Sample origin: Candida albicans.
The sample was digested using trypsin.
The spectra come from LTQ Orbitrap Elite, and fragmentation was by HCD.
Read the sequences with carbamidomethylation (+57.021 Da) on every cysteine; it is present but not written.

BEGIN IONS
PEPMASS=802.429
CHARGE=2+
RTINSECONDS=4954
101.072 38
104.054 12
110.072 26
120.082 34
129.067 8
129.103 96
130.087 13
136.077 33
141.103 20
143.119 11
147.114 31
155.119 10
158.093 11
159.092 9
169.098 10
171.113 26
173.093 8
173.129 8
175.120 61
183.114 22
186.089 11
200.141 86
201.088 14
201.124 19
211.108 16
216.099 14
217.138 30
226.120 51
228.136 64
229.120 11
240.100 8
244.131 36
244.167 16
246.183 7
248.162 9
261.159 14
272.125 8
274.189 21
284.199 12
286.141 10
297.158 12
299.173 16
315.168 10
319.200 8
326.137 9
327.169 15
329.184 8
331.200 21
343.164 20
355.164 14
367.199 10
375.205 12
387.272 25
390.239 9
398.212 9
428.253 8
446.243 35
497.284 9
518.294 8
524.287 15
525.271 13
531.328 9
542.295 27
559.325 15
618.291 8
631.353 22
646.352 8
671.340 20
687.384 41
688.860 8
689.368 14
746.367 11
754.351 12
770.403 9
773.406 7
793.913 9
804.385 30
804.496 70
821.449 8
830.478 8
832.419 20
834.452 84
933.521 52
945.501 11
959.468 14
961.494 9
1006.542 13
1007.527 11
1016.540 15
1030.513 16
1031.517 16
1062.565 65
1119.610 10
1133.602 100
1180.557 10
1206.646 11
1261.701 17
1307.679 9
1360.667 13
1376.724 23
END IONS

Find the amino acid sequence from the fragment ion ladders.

Neutral precursor mass: 1602.843 Da, from m/z 802.429 at charge 2+.

Take water plus a proton (19.018) as the start and read the y series from the C-terminus:
y1 175.120: +156.102 = R
y2 274.189: +99.069 = V
y3 387.272: +113.083 = L/I
y 687.384: +300.112 = a gap consistent with H + Y, or N + W
y 834.452: +147.068 = F
y 933.521: +99.069 = V
y 1062.565: +129.044 = E
y 1133.602: +71.037 = A
y 1261.701: +128.099 = K
y 1376.724: +115.023 = D
Interval from the last y ion to the full peptide (MH+): 227.13 = a gap consistent with A + R, or L/I + N, or Q + V

The b ladder begins at 1.007 (a proton) and is read from the N-terminus:
b2 228.136: +227.129 = a gap consistent with A + R, or L/I + N, or Q + V
b3 343.164: +115.028 = D
b5 542.295: +199.131 = a gap consistent with A + K
b6 671.340: +129.045 = E
b7 770.403: +99.063 = V

Partial sequence: [227.129 Da]DKAEVF[300.112 Da]LVR. Any L could be I.

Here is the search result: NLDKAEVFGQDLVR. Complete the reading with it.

227.129 = NL (calculated 227.127)
300.112 = GQD (calculated 300.107)
Its calculated mass is 1602.837 Da, and the precursor gives 1602.843.

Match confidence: 0.99
Peak labels:
y10: 1133.602
a2: 200.141
y7: 834.452
y9: 1062.565
b2: 228.136
y1: 175.120
y8: 933.521
y6: 687.384
Imm-Q: 101.072
int(DK): 244.131
Imm-F: 120.082
b5: 542.295
y3: 387.272
y12: 1376.724
y11^2: 631.353
y2: 274.189
b3: 343.164
b6: 671.340
int(LD-28): 201.124
y11: 1261.701
b2-17: 211.108
b5-18: 524.287
int(AE): 201.088
b5-17: 525.271
int(GQ): 186.089
y1-17: 158.093
int(LD): 229.120
a3: 315.168
b7: 770.403
b3-17: 326.137
precursor-17^2: 793.913
int(LDKA): 428.253
int(AE-28): 173.093
y12^2: 688.860
int(KAE): 329.184